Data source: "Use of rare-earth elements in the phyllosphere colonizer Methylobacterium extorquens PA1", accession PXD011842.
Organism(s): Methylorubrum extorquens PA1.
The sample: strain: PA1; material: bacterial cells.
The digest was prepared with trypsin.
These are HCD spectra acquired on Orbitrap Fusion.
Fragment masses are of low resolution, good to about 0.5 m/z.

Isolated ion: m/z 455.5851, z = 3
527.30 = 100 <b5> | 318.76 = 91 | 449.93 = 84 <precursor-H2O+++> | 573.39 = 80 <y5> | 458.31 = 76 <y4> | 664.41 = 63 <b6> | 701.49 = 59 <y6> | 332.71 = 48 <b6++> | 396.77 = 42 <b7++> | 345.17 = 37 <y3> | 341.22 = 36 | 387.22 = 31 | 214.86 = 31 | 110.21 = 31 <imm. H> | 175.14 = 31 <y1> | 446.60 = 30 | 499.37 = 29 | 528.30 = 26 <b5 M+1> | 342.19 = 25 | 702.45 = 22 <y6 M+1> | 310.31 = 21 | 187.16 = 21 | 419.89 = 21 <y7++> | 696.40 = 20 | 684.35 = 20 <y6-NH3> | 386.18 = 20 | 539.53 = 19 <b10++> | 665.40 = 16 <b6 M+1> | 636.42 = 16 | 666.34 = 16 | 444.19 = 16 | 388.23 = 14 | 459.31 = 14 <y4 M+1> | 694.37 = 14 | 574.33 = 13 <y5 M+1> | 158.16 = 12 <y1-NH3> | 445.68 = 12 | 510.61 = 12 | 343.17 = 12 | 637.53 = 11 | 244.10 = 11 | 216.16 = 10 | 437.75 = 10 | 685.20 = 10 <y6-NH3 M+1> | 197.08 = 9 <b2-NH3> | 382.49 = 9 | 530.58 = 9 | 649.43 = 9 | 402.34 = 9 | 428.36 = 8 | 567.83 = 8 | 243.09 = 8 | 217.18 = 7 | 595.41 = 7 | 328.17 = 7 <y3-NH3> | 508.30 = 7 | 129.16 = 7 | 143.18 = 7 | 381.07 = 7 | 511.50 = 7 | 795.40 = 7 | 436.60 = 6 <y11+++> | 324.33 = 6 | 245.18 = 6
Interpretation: GREIAHQDIGLR (secure)
Precursor mass error: +1.0 ppm; Share of listed intensity explained: 57%; Source protein: Translation initiation factor IF-3 (infC, B7KV98); Taxon: Methylorubrum extorquens; Observed mass: 1363.733 Da; Order taken from the database: R2-A5